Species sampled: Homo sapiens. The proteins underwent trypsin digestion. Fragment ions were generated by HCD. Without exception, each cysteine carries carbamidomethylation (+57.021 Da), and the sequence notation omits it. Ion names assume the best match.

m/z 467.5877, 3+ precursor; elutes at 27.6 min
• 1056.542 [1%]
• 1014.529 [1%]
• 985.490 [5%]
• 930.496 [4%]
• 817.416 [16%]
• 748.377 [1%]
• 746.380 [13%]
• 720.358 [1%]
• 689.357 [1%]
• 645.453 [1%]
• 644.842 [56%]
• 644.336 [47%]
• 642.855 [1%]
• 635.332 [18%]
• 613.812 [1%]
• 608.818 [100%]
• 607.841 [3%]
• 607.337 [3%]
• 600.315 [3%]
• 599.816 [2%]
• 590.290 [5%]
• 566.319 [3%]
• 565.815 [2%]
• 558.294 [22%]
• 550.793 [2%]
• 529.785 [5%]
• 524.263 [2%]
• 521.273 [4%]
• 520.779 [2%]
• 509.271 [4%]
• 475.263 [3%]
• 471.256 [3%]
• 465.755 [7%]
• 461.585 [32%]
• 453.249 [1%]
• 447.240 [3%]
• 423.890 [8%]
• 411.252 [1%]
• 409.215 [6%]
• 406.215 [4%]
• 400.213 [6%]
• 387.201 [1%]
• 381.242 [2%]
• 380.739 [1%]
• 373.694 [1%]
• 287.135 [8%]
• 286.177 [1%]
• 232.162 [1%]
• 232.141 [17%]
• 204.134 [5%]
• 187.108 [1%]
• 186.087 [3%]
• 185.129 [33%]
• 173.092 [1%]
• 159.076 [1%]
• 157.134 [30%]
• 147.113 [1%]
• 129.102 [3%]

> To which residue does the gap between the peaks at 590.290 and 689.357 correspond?
It works out to 99.067, which fits valine (V) (residue mass 99.068).

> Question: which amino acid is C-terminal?
Arginine, symbol R.

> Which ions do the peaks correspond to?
[(157.134, "a2"), (159.076, "TG internal"), (173.092, "AT internal"), (185.129, "b2"), (186.087, "GQ internal"), (232.141, "y2"), (286.177, "b3"), (287.135, "y5-NH3^2"), (373.694, "y7^2"), (406.215, "y12^3"), (409.215, "y8^2"), (453.249, "b5-H2O"), (461.585, "prec-H2O^3"), (465.755, "y9^2"), (471.256, "b5"), (475.263, "y4"), (520.779, "y10-H2O^2"), (521.273, "y10-NH3^2"), (529.785, "y10^2"), (558.294, "y11^2"), (590.290, "y5"), (599.816, "y12-H2O^2"), (600.315, "y12-H2O^2+i"), (608.818, "y12^2"), (635.332, "y13-H2O^2"), (644.336, "y13^2"), (644.842, "y13^2+i"), (689.357, "y6"), (746.380, "y7"), (817.416, "y8"), (930.496, "y9")]

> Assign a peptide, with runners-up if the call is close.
{"IATGQIAGVDKDGR": "99%"}